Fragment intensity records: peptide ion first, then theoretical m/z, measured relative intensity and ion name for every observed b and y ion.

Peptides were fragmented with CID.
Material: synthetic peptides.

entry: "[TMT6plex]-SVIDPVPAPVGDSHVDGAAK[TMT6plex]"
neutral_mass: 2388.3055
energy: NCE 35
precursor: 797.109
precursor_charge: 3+
peaks:
  - [317.202, 20, "b1"]
  - [376.276, 110, "y1"]
  - [416.271, 60, "b2"]
  - [447.313, 100, "y2"]
  - [463.766, 60, "y7²⁺"]
  - [507.283, 90, "y8²⁺"]
  - [518.350, 80, "y3"]
  - [529.355, 80, "b3"]
  - [564.796, 30, "y9²⁺"]
  - [575.371, 310, "y4"]
  - [593.307, 90, "y10²⁺"]
  - [644.382, 769, "b4"]
  - [690.398, 460, "y5"]
  - [691.367, 480, "y12²⁺"]
  - [726.886, 20, "y13²⁺"]
  - [741.434, 60, "b5"]
  - [775.412, 999, "y14²⁺"]
  - [789.467, 160, "y6"]
  - [800.930, 60, "b14²⁺"]
  - [824.946, 20, "y15²⁺"]
  - [840.503, 390, "b6"]
  - [850.464, 220, "b15²⁺"]
  - [873.473, 579, "y16²⁺"]
  - [907.978, 140, "b16²⁺"]
  - [926.526, 30, "y7"]
  - [930.986, 40, "y17²⁺"]
  - [936.489, 60, "b17²⁺"]
  - [937.556, 20, "b7"]
  - [972.007, 90, "b18²⁺"]
  - [987.528, 30, "y18²⁺"]
  - [1007.526, 80, "b19²⁺"]
  - [1008.593, 160, "b8"]
  - [1013.558, 50, "y8"]
  - [1037.062, 20, "y19²⁺"]
  - [1128.585, 20, "y9"]
  - [1185.606, 50, "y10"]
  - [1204.714, 40, "b10"]
  - [1261.735, 20, "b11"]
  - [1376.762, 50, "b12"]
  - [1381.727, 40, "y12"]
  - [1452.764, 10, "y13"]
  - [1463.794, 30, "b13"]
  - [1549.817, 20, "y14"]

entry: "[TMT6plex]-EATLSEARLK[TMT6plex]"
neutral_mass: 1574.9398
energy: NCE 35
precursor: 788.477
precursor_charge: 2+
peaks:
  - [359.213, 270, "b1"]
  - [376.276, 270, "y1"]
  - [430.250, 190, "b2"]
  - [489.360, 130, "y2"]
  - [523.332, 50, "y7²⁺"]
  - [531.298, 260, "b3"]
  - [544.301, 170, "b8²⁺"]
  - [573.856, 60, "y8²⁺"]
  - [600.843, 90, "b9²⁺"]
  - [609.374, 739, "y9²⁺"]
  - [644.382, 240, "b4"]
  - [645.461, 100, "y3"]
  - [716.498, 999, "y4"]
  - [731.414, 210, "b5"]
  - [845.541, 110, "y5"]
  - [860.456, 539, "b6"]
  - [931.493, 100, "b7"]
  - [932.573, 270, "y6"]
  - [1045.657, 240, "y7"]
  - [1087.594, 120, "b8"]
  - [1146.704, 290, "y8"]
  - [1200.679, 170, "b9"]
  - [1217.741, 300, "y9"]

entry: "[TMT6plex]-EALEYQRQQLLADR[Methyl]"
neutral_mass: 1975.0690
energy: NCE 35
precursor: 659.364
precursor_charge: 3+
peaks:
  - [189.135, 30, "y1"]
  - [359.213, 50, "b1"]
  - [375.199, 20, "y3"]
  - [430.250, 50, "b2"]
  - [488.283, 50, "y4"]
  - [507.296, 10, "y8²⁺"]
  - [543.334, 80, "b3"]
  - [560.303, 80, "b7²⁺"]
  - [601.367, 50, "y5"]
  - [624.333, 30, "b8²⁺"]
  - [652.857, 80, "y10²⁺"]
  - [672.377, 200, "b4"]
  - [688.362, 90, "b9²⁺"]
  - [717.378, 20, "y11²⁺"]
  - [729.425, 40, "y6"]
  - [744.904, 120, "b10²⁺"]
  - [773.920, 30, "y12²⁺"]
  - [801.446, 150, "b11²⁺"]
  - [809.439, 140, "y13²⁺"]
  - [835.440, 50, "b5"]
  - [836.965, 80, "b12²⁺"]
  - [857.484, 60, "y7"]
  - [894.478, 999, "b13²⁺"]
  - [963.498, 40, "b6"]

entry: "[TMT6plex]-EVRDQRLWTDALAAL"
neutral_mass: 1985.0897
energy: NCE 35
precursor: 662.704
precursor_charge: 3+
peaks:
  - [203.139, 39, "y2"]
  - [307.695, 39, "b3²⁺"]
  - [359.213, 137, "b1"]
  - [365.208, 608, "b4²⁺"]
  - [458.281, 39, "b2"]
  - [507.288, 59, "b6²⁺"]
  - [563.830, 157, "b7²⁺"]
  - [565.322, 39, "y10²⁺"]
  - [573.324, 59, "y6"]
  - [614.382, 137, "b3"]
  - [629.351, 39, "y11²⁺"]
  - [686.865, 39, "y12²⁺"]
  - [729.409, 98, "b4"]
  - [764.907, 549, "b10²⁺"]
  - [800.426, 274, "b11²⁺"]
  - [814.449, 314, "y14²⁺"]
  - [857.468, 510, "b5"]
  - [892.486, 999, "b13²⁺"]
  - [928.005, 608, "b14²⁺"]
  - [1126.653, 39, "b7"]
  - [1257.695, 118, "y11"]